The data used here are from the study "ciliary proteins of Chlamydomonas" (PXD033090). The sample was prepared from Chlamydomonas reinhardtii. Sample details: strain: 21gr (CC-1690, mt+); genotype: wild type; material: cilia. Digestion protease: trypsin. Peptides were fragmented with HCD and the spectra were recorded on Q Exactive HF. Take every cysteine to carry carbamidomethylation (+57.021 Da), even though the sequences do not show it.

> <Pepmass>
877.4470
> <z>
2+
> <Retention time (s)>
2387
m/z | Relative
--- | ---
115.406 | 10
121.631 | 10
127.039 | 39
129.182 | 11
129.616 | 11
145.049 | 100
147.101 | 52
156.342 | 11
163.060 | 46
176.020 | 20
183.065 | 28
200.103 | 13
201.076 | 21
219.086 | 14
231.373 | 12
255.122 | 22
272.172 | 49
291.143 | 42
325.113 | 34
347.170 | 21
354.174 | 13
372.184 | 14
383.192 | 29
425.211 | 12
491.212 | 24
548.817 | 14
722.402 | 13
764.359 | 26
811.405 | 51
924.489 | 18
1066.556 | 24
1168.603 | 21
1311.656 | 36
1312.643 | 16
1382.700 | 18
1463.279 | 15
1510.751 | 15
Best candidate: TAAGAAGSTAAIGGGPPSPSR, good
Modified residues: none
Chemical formula: C72H120N24O27
Precursor mass error: +2.3 ppm
Explained intensity: 23%
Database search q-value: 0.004
From protein: Uncharacterized protein (CHLRE_01g040600v5, A0A2K3E7E5)
Position in protein: 1004-1024
Organism: Chlamydomonas reinhardtii
Ion assignments:
200.10 → int AAG
354.17 → b5-H2O
372.18 → b5
425.21 → b6-H2O
811.41 → y9
924.49 → y10
1066.56 → y12
1311.66 → y15
1382.70 → y16
1510.75 → y18